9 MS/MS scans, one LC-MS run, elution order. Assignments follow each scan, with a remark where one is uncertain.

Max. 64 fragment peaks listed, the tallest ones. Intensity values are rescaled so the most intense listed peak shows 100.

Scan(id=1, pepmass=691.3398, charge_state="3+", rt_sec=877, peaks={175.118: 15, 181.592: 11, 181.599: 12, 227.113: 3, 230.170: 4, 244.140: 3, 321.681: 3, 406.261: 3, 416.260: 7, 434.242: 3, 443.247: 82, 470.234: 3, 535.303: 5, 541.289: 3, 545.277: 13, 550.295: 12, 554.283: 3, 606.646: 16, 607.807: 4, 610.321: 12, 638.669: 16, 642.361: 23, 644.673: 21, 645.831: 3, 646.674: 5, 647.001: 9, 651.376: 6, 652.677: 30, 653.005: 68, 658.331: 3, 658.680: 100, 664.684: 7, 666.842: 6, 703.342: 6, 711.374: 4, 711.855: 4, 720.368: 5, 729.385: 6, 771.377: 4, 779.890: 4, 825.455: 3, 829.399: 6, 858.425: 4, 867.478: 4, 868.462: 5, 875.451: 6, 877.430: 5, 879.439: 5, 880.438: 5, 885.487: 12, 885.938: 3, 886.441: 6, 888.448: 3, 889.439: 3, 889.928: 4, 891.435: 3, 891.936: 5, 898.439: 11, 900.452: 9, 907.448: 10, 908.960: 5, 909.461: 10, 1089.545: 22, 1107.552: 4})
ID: [TMTpro]-TES[Phospho]RDVDSRPEIQR (prob. 99%)
Marked peaks: [(175.12, "y1"), (244.14, "SR internal"), (321.68, "y5++"), (406.26, "b1"), (416.26, "y3"), (434.24, "y7-H2O++"), (443.25, "y7++"), (470.23, "SRPE internal"), (535.30, "b2"), (541.29, "y9-H2O++"), (545.28, "b7-H3PO4++"), (550.30, "y9++"), (607.81, "y10++"), (642.36, "y5"), (658.68, "prec-H3PO4+++"), (666.84, "b9-H3PO4++"), (720.37, "y12-H3PO4++"), (779.89, "b11-H3PO4++"), (867.48, "y7-H2O"), (868.46, "y7-NH3"), (875.45, "b5-H3PO4"), (885.49, "y7"), (1089.55, "b7-H3PO4")]

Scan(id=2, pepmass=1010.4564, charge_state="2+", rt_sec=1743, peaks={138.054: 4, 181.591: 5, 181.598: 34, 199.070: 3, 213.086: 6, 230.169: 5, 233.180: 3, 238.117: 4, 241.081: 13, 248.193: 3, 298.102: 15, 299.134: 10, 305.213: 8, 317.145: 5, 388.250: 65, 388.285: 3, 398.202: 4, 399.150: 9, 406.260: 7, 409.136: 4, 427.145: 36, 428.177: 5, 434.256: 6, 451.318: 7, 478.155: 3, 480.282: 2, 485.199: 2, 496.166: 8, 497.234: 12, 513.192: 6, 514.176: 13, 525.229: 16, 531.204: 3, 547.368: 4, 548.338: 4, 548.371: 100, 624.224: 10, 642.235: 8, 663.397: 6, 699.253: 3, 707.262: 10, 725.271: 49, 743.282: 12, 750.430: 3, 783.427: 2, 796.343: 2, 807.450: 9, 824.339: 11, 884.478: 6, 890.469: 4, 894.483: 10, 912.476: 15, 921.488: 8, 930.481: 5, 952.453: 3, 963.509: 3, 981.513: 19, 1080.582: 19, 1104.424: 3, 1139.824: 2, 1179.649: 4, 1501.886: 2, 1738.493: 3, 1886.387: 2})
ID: [Acetyl]-S[Phospho]EGESQTVVSSGSDPK[TMTpro] (prob. 99%)
Marked peaks: [(213.09, "DP internal"), (241.08, "b2-H3PO4"), (298.10, "b3-H3PO4"), (299.13, "SQT-H2O internal"), (305.21, "intact tag"), (317.15, "SQT internal"), (427.15, "b4-H3PO4"), (451.32, "y1"), (514.18, "b5-H3PO4"), (548.37, "y2"), (642.24, "b6-H3PO4"), (663.40, "y3"), (743.28, "b7-H3PO4"), (750.43, "y4"), (807.45, "y5"), (894.48, "y6"), (963.51, "y7-H2O"), (981.51, "y7"), (1080.58, "y8"), (1179.65, "y9")]

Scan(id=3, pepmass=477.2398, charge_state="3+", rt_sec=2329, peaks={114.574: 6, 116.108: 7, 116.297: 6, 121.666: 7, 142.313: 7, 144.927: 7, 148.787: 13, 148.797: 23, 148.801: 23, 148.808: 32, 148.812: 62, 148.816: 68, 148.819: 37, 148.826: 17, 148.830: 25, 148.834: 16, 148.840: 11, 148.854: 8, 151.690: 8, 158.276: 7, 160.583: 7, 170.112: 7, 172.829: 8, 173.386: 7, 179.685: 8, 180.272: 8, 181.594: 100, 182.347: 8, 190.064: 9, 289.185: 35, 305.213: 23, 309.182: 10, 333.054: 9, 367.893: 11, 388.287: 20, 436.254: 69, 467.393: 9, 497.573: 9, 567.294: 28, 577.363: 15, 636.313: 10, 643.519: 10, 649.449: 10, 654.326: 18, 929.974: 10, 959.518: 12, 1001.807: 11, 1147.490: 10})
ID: [TMTpro]-MMSTGS[Phospho]K[TMTpro] (prob. 80%) / none of these (prob. 20%)
Marked peaks: [(289.19, "y3-H3PO4++"), (305.21, "intact tag"), (436.25, "b1"), (567.29, "b2"), (577.36, "y3-H3PO4"), (636.31, "b3-H2O"), (654.33, "b3")]

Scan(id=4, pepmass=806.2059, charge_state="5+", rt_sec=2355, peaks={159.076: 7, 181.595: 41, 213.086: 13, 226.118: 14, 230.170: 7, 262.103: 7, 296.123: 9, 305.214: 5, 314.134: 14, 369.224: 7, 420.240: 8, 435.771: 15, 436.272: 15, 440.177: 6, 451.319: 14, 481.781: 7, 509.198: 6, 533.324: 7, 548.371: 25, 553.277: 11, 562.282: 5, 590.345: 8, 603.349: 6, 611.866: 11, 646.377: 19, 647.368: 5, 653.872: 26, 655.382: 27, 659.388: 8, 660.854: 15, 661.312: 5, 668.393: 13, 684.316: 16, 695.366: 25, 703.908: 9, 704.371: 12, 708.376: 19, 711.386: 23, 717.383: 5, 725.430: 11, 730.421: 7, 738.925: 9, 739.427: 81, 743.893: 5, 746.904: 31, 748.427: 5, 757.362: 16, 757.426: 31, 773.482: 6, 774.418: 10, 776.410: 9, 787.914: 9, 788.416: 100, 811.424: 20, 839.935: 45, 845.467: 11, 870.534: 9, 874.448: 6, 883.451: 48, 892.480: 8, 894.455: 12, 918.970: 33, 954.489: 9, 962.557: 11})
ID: [TMTpro]-K[TMTpro]LSS[Phospho]SESPAPDTGSSAASGEADTSRPGTQQK[TMTpro] (prob. 40%) / [TMTpro]-K[TMTpro]LS[Phospho]SSESPAPDTGSSAASGEADTSRPGTQQK[TMTpro] (prob. 35%) / [TMTpro]-K[TMTpro]LSSS[Phospho]ESPAPDTGSSAASGEADTSRPGTQQK[TMTpro] (prob. 20%)
The site of the modification is ambiguous.
Marked peaks for the first candidate: [(159.08, "TG internal"), (213.09, "PD internal"), (296.12, "ESP-H2O internal"), (305.21, "intact tag"), (314.13, "ESP internal"), (451.32, "y1"), (481.78, "y6++"), (603.35, "y8++"), (611.87, "b6-H3PO4++"), (653.87, "y9++"), (655.38, "b7-H3PO4++"), (660.85, "b6++"), (695.37, "b7-H2O++"), (703.91, "b8-H3PO4++"), (704.37, "b7++"), (711.39, "y10++"), (739.43, "b9-H3PO4++"), (743.89, "b8-H2O++"), (746.90, "y11++"), (788.42, "b9++"), (811.42, "y12++"), (839.94, "y13++"), (845.47, "b11-H3PO4++"), (874.45, "y14-H2O++"), (883.45, "y14++"), (894.46, "b11++"), (918.97, "y15++"), (954.49, "y16++"), (962.56, "y6")]

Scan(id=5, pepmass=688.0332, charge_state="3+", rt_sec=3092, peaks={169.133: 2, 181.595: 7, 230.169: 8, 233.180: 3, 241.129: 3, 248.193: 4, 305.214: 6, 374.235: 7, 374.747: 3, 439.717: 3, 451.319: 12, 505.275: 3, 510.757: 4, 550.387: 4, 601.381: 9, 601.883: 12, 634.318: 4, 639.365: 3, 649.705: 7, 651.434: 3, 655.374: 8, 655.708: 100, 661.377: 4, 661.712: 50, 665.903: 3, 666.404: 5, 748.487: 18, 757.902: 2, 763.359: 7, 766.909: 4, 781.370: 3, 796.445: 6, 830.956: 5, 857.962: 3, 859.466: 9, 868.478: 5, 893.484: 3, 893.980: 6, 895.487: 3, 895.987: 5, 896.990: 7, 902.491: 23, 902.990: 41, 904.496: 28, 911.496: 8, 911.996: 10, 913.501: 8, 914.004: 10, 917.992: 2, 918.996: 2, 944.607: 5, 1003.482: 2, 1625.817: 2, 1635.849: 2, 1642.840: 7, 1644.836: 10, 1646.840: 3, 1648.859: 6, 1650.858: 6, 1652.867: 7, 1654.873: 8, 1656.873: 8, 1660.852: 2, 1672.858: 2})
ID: [TMTpro]-S[Phospho]MEETRPVPTVK[TMTpro] (prob. 90%)
Marked peaks: [(305.21, "intact tag"), (374.75, "y4++"), (451.32, "y1"), (505.28, "b2-H3PO4"), (510.76, "b6-H3PO4++"), (550.39, "y2"), (601.38, "y8++"), (601.88, "y8++ 13C"), (634.32, "b3-H3PO4"), (651.43, "y3"), (655.37, "prec-H3PO4+++"), (665.90, "y9++"), (666.40, "y9++ 13C"), (748.49, "y4"), (763.36, "b4-H3PO4"), (944.61, "y6")]

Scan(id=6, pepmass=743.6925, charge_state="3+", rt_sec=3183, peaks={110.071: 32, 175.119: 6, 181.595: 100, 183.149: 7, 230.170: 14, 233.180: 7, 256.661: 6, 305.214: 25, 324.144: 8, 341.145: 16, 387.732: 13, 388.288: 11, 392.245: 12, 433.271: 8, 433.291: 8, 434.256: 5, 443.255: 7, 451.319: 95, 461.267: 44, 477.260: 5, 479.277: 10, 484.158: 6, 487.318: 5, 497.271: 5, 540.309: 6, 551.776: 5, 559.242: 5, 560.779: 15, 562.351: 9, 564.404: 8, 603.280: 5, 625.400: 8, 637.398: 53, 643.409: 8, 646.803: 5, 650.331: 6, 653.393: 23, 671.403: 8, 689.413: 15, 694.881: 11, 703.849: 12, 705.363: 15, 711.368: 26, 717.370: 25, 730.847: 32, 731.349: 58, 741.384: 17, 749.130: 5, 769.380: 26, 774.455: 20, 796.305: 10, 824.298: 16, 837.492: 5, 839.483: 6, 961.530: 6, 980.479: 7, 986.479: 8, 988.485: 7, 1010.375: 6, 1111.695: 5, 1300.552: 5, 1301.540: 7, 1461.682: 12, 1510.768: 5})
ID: [TMTpro]-SS[Phospho]PIPAGDC[Carbamidomethyl]GEHWK[TMTpro] (prob. 99%)
Marked peaks: [(110.07, "immonium H"), (305.21, "intact tag"), (341.15, "PAGD internal"), (387.73, "y3++"), (392.25, "b1"), (451.32, "y1"), (461.27, "b2-H3PO4"), (484.16, "C[Carbamidomethyl]GEH internal"), (551.78, "y6-H2O++"), (559.24, "b2"), (560.78, "y6++"), (637.40, "y2"), (646.80, "y8++"), (671.40, "b4-H3PO4"), (730.85, "y10++"), (741.38, "a4"), (769.38, "b4"), (774.46, "y3")]

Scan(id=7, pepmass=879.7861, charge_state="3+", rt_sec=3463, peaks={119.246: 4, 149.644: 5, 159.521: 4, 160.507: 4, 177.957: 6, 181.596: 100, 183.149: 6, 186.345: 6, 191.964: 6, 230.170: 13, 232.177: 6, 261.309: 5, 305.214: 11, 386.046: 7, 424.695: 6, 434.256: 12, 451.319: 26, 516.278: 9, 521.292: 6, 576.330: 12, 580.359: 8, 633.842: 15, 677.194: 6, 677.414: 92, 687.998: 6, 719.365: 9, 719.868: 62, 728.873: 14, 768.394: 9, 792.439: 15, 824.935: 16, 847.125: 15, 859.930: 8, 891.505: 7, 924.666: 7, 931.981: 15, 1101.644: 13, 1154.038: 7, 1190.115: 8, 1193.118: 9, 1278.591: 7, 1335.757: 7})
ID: [TMTpro]-ESEK[TMTpro]S[Phospho]DGDPIVDPEK[TMTpro] (prob. 95%)
Marked peaks: [(305.21, "intact tag"), (434.26, "b1"), (451.32, "y1"), (521.29, "b2"), (576.33, "b5-H3PO4++"), (580.36, "y2"), (633.84, "b6-H3PO4++"), (677.41, "y3"), (719.87, "b8-H3PO4++"), (768.39, "b9-H3PO4++"), (792.44, "y4"), (824.94, "b10-H3PO4++"), (847.13, "prec-H3PO4+++"), (891.51, "y5"), (931.98, "b12-H3PO4++"), (1101.64, "y7")]

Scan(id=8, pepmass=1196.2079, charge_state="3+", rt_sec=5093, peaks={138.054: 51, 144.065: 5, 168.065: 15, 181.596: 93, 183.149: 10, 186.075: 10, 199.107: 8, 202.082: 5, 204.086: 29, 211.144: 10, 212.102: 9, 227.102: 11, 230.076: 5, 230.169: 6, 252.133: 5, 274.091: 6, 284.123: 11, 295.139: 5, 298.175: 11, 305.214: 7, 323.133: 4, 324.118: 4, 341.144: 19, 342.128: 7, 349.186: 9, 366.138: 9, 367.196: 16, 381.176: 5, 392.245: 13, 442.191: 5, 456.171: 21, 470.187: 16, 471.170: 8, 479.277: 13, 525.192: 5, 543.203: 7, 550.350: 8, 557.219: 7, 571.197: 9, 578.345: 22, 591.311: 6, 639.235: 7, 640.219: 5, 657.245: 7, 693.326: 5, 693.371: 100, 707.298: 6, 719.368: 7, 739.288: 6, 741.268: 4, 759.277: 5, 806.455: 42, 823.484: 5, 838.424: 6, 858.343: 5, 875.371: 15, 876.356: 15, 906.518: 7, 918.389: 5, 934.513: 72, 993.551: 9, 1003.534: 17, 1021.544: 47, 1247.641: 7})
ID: [TMTpro]-SSVDIQSPEGGDNSVPLSSIEQT[Phospho]PNEESSNV (prob. 35%) / [TMTpro]-SSVDIQSPEGGDNSVPLSS[Phospho]IEQTPNEESSNV (prob. 20%) / [TMTpro]-SSVDIQSPEGGDNS[Phospho]VPLSSIEQTPNEESSNV (prob. 15%) / [TMTpro]-SSVDIQSPEGGDNSVPLS[Phospho]SIEQTPNEESSNV (prob. 15%)
The site of the modification is ambiguous.
Marked peaks for the first candidate: [(230.08, "GGD internal"), (284.12, "PEG internal"), (298.18, "PLS internal"), (305.21, "intact tag"), (323.13, "PNE-H2O internal"), (341.14, "PNE internal"), (392.25, "b1"), (442.19, "QSPE internal"), (456.17, "PEGGD internal"), (470.19, "PNEE internal"), (479.28, "b2"), (550.35, "a3"), (557.22, "PNEES internal"), (578.35, "b3"), (693.37, "b4"), (806.46, "b5"), (858.34, "y8-NH3"), (875.37, "y8"), (906.52, "a6"), (934.51, "b6"), (993.55, "a7"), (1003.53, "b7-H2O"), (1021.54, "b7"), (1247.64, "b9")]

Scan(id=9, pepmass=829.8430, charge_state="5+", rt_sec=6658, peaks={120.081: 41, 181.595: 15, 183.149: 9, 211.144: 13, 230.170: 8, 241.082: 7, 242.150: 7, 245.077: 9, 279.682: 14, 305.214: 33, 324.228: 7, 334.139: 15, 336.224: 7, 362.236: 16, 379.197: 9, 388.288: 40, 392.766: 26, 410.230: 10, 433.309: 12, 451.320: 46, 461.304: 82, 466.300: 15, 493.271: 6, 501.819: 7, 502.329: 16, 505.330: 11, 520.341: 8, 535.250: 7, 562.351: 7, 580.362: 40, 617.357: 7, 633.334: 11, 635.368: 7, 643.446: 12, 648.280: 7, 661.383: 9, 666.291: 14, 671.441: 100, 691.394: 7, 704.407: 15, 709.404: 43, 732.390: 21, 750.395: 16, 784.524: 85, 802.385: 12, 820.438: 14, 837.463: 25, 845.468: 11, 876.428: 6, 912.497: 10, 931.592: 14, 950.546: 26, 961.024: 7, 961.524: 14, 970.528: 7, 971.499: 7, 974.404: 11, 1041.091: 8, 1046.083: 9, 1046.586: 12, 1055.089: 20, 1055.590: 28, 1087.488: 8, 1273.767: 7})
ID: [TMTpro]-GVPIIFADELDDSK[TMTpro]PPPSSS[Phospho]MPLILQEEK[TMTpro] (prob. 25%) / [TMTpro]-GVPIIFADELDDSK[TMTpro]PPPS[Phospho]SSMPLILQEEK[TMTpro] (prob. 25%) / [TMTpro]-GVPIIFADELDDSK[TMTpro]PPPSS[Phospho]SMPLILQEEK[TMTpro] (prob. 25%) / [TMTpro]-GVPIIFADELDDS[Phospho]K[TMTpro]PPPSSSMPLILQEEK[TMTpro] (prob. 15%)
The site of the modification is ambiguous.
Marked peaks for the first candidate: [(120.08, "immonium F"), (183.15, "PI-CO internal"), (211.14, "PI internal"), (242.15, "LQ internal"), (245.08, "DE internal"), (305.21, "intact tag"), (324.23, "PII internal"), (334.14, "FAD internal"), (362.24, "b1"), (379.20, "PPPS internal"), (410.23, "y4-H2O++"), (433.31, "a2"), (451.32, "y1"), (461.30, "b2"), (502.33, "SK[TMTpro]-H2O internal"), (520.34, "SK[TMTpro] internal"), (562.35, "y2-H2O"), (580.36, "y2"), (617.36, "DSK[TMTpro]-H2O internal"), (635.37, "DSK[TMTpro] internal"), (643.45, "a4"), (671.44, "b4"), (691.39, "y3-H2O"), (709.40, "y3"), (750.40, "DDSK[TMTpro] internal"), (784.52, "b5"), (820.44, "y4-NH3"), (837.46, "y4"), (931.59, "b6"), (950.55, "y5"), (1046.08, "b14-H2O++"), (1046.59, "b14-H2O++ 13C"), (1055.09, "b14++"), (1055.59, "b14++ 13C"), (1273.77, "y8")]

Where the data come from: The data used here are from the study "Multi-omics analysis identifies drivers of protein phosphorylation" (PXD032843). The sample was obtained from Mus musculus. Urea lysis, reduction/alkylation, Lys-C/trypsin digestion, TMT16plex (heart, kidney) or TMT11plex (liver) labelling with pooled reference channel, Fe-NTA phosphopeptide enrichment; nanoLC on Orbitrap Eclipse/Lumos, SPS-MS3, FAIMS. Experimental condition: strain: Collaborative Cross strains (mixed in multiplex); material: heart; treatment: fasted 6 hours; extract: Fe-NTA phosphopeptide enrichment; multiplexed samples: male and female mice of 58 Collaborative Cross strains plus pooled reference. The peptides result from digestion with trypsin. Spectra were acquired by HCD fragmentation.